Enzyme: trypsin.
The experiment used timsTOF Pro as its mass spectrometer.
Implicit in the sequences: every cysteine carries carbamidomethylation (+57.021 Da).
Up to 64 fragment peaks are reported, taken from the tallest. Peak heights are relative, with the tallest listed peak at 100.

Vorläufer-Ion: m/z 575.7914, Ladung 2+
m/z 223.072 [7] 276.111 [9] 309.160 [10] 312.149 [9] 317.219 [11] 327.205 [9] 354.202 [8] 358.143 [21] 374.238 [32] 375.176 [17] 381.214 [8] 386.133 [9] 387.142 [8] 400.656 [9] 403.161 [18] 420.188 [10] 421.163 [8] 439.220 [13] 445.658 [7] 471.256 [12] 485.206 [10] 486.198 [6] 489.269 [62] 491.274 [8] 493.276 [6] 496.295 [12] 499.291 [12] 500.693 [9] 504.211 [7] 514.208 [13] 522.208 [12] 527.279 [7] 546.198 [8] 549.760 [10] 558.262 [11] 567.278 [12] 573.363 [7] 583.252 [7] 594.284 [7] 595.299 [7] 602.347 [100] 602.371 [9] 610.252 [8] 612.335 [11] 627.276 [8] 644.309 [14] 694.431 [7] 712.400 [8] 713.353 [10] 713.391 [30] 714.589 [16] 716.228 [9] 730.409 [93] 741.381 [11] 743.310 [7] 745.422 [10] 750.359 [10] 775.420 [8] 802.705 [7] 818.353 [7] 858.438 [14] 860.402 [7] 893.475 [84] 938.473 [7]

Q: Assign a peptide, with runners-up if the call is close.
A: EQYQLDGIGK
Est. probability: 0.99

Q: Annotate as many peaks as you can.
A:
mz,ion
317.219,y3
374.238,y4
489.269,y5
602.347,y6
730.409,y7
893.475,y8
471.256,y5-H2O
712.400,y7-H2O
713.391,y7-NH3
403.161,b3-H2O
644.309,b5-H2O
567.278,prec-NH3²⁺
420.188,internal-QYQ

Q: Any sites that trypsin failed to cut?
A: None were missed.

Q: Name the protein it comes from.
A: D-amino acid dehydrogenase (dadA, Q579E2), residues 143 to 152.